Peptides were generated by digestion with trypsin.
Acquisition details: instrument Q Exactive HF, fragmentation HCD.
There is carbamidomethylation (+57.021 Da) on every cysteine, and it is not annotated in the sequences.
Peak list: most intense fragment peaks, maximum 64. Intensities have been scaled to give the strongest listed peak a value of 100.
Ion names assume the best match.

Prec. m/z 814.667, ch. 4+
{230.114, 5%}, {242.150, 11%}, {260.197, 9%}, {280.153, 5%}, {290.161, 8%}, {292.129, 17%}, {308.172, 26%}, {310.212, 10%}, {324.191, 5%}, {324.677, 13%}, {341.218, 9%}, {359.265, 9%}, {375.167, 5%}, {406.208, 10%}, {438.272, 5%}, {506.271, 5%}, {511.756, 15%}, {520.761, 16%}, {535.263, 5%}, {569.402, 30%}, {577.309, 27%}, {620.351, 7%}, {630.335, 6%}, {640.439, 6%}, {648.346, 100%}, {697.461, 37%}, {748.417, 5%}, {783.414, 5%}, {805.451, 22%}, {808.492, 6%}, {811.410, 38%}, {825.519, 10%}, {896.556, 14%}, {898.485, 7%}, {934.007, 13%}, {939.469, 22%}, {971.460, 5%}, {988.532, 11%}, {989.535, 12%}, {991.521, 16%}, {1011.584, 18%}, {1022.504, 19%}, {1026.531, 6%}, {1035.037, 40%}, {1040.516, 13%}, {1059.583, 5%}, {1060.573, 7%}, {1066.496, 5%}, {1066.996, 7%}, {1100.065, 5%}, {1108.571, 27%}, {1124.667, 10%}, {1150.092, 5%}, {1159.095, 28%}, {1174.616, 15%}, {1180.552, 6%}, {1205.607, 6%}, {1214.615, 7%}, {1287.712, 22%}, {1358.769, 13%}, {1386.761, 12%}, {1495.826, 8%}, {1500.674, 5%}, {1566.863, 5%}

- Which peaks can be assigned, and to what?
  {"internal-QT": 230.11, "y2": 260.20, "b6-H2O++": 280.15, "b3-H2O": 290.16, "internal-YQ": 292.13, "b3": 308.17, "internal-PIV": 310.21, "b7++": 324.68, "y3": 359.27, "b8++": 406.21, "b5": 506.27, "b10-H2O++": 511.76, "b10++": 520.76, "y5": 569.40, "b6": 577.31, "a7": 620.35, "b7-H2O": 630.34, "y6": 640.44, "b7": 648.35, "y7": 697.46, "y14++": 748.42, "a8": 783.41, "y8-NH3": 808.49, "b8": 811.41, "y8": 825.52, "y9": 896.56, "y17++": 898.49, "y18++": 934.01, "b9": 939.47, "y19++": 991.52, "y10": 1011.58, "b10-H2O": 1022.50, "y20-NH3++": 1026.53, "y20++": 1035.04, "b10": 1040.52, "b20++": 1066.50, "b20++ isotope": 1067.00, "y21-NH3++": 1100.07, "y21++": 1108.57, "y11": 1124.67, "y22-H2O++": 1150.09, "y22++": 1159.10, "b22++": 1180.55, "y23-NH3++": 1214.62, "y13": 1358.77, "y14": 1495.83, "y15": 1566.86}

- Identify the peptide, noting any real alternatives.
  HGIPTAAYQTFSDATQAHAYIDAQGAPIVIK, confident

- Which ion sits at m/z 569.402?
  The peak at m/z 569.402 is y5: the last 5 residues (PIVIK), charge 1+.

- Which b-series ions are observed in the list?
  b3, b5, b6, b7, b8, b9, b10, b20 and b22.

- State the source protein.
  Phosphoribosylamine--glycine ligase (purD, Q0KD60), residues 113 to 143.

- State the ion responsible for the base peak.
  For m/z 648.346, the assignment is b7: the first 7 residues (HGIPTAA), charge 1+.